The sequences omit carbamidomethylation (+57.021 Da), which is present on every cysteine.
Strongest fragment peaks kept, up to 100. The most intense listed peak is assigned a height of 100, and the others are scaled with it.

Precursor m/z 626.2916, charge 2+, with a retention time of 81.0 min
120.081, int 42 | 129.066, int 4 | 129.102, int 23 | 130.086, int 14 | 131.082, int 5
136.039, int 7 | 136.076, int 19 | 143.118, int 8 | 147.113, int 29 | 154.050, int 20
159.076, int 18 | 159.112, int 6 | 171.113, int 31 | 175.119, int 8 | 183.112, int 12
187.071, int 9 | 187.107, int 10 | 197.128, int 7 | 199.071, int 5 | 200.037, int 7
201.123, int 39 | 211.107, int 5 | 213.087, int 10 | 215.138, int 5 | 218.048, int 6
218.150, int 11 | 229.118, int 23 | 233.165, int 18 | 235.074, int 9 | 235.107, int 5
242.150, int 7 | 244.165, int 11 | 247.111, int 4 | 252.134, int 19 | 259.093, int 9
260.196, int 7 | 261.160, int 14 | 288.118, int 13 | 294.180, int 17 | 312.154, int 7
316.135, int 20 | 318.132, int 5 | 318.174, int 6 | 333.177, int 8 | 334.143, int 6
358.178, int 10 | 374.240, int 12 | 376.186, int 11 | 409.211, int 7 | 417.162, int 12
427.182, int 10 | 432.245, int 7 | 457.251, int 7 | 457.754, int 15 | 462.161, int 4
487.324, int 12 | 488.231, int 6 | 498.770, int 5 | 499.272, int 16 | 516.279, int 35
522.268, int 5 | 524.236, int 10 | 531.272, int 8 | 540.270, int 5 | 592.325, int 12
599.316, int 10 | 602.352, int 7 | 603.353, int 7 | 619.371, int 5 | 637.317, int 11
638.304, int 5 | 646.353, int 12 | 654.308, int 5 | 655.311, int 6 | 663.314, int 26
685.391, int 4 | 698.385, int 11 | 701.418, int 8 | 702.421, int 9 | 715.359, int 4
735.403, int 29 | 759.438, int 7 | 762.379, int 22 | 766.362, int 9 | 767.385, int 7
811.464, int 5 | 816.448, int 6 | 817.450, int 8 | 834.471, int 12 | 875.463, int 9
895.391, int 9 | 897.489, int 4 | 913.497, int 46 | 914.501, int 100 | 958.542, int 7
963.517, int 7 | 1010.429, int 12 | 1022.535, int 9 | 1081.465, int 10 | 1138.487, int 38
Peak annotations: y1 +K 147.113; y2 +F 294.180; y3 +D 409.211; y4 +D 524.236; y5 +I 637.317; y6 +E 766.362; y8 +DE 1010.429; y9 +A 1081.465; y10 +G 1138.487; b2 +IG 171.113; b3 +A 242.150; y1-H2O 129.102; y1-NH3 130.086; a2 143.118; immonium F 120.081
Peptide call: IGADEEIDDFK (prob. 0.99)
Mods: none
Monoisotopic mass: 1250.5667 Da
Precursor error: +1.6 ppm
Share of listed intensity explained: 21%
Cleavages seen: 9 of 10
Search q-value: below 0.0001
Source protein: Peptidyl-prolyl cis-trans isomerase-like 4 (PPIL4, Q8WUA2)
Species: Homo sapiens
Observed mass: 1250.569 Da
Stretches of unproven order: D4-E5
Probably co-isolated: EVFLVM(+15.99)PTGGGK (2+, m/z 625.83): b2 229.118; y4 318.174; b3 376.186; y6 516.279; y7 663.314; y8 762.379; y9 875.463; y10 1022.535

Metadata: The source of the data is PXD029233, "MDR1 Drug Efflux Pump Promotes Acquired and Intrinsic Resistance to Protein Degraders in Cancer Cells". The sample is from Homo sapiens. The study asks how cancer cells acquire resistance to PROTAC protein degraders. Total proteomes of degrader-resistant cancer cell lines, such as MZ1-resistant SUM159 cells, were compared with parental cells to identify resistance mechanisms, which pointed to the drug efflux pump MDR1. The sample: strain: SUM159; material: cancer cells; resistance: MZ1-resistant; extract: total proteome. Proteins were proteolysed with trypsin. Fragmentation method: HCD.